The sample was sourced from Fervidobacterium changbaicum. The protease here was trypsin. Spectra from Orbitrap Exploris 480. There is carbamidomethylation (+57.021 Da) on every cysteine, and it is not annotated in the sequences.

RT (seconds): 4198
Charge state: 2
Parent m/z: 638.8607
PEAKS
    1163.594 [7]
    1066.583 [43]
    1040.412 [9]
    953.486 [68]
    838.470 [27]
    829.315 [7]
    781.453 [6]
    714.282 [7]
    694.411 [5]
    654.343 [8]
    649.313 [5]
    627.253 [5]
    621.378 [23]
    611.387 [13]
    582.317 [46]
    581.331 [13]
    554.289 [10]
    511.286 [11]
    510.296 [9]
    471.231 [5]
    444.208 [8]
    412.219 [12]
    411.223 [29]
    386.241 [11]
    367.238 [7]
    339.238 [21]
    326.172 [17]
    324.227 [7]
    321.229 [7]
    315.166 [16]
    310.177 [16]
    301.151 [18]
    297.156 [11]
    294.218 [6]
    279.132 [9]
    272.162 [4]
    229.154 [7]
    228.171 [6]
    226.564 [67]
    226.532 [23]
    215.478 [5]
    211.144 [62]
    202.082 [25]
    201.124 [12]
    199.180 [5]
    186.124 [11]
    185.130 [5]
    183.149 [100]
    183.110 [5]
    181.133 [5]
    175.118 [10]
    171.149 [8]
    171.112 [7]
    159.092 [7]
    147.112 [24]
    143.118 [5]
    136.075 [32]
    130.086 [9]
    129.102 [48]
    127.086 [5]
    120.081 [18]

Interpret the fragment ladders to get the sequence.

The neutral mass calculated from the precursor m/z 638.8607 and charge 2+ is 1275.707 Da.

y-ion series, C-terminus onward, starting at 19.018 (water plus a proton):
y1 147.112: +128.094 = K
y2 310.177: +163.065 = Y
y3 411.223: +101.046 = T
y4 510.296: +99.073 = V
y5 581.331: +71.035 = A
y6 694.411: +113.080 = L/I
y7 781.453: +87.042 = S
y8 838.470: +57.017 = G
y9 953.486: +115.016 = D
y10 1066.583: +113.097 = L/I
MH+ exceeds the last y ion by 210.13, corresponding to a gap that could be L/I + P

b series, read from the N-terminus, beginning at a proton (1.007):
b2 211.144: +210.137 = a gap that could be L/I + P
b3 324.227: +113.083 = L/I

From these steps alone: [210.137]LDGSLAVTYK. L is written for L/I.

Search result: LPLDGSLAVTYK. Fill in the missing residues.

LP weighs 210.137, for the gap of 210.137.
Its calculated mass is 1275.707 Da, and the precursor gives 1275.707.

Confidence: 0.99
Marked peaks:
ion	m/z
y1-18	129.102
y1-17	130.086
imm Y	136.075
AV-28 internal	143.118
y1	147.112
AV internal	171.112
a2	183.149
LA internal	185.130
SL internal	201.124
b2	211.144
SLA internal	272.162
y2	310.177
b3	324.227
PLD internal	326.172
y3	411.223
y4	510.296
y5	581.331
y11^2	582.317
y6	694.411
y7	781.453
y8	838.470
y9	953.486
y10	1066.583